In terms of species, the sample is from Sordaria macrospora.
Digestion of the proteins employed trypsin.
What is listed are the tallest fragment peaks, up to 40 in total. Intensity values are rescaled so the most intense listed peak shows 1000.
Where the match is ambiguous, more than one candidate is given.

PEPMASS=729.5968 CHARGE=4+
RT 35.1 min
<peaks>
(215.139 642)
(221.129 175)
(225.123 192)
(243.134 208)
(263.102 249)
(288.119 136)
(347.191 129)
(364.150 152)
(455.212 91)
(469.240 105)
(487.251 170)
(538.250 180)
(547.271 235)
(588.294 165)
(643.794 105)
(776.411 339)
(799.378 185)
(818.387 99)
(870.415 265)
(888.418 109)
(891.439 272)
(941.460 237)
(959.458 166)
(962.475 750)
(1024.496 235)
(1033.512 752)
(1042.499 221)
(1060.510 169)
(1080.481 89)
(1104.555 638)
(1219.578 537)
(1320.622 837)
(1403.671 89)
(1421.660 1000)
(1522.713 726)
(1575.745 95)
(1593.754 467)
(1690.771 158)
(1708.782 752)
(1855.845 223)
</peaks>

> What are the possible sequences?
#1 ELETTKDAATFDATTTDAAADTKAEAEK [0.99]

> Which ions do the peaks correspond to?
347.191,y3+
547.271,y5+
776.411,y7+
891.439,y8+
962.475,y9+
1033.512,y10+
1104.555,y11+
1219.578,y12+
1320.622,y13+
1421.660,y14+
1522.713,y15+
1593.754,y16+
1708.782,y17+
1855.845,y18+
243.134,b2+
959.458,b9+
1060.510,b10+
1403.671,y14-H2O+
1575.745,y16-H2O+
1690.771,y17-H2O+
225.123,b2-H2O+
455.212,b4-H2O+
799.378,b7-H2O+
870.415,b8-H2O+
941.460,b9-H2O+
1042.499,b10-H2O+
215.139,a2+
263.102,int(FD)
288.119,int(DAT)
364.150,int(TFD)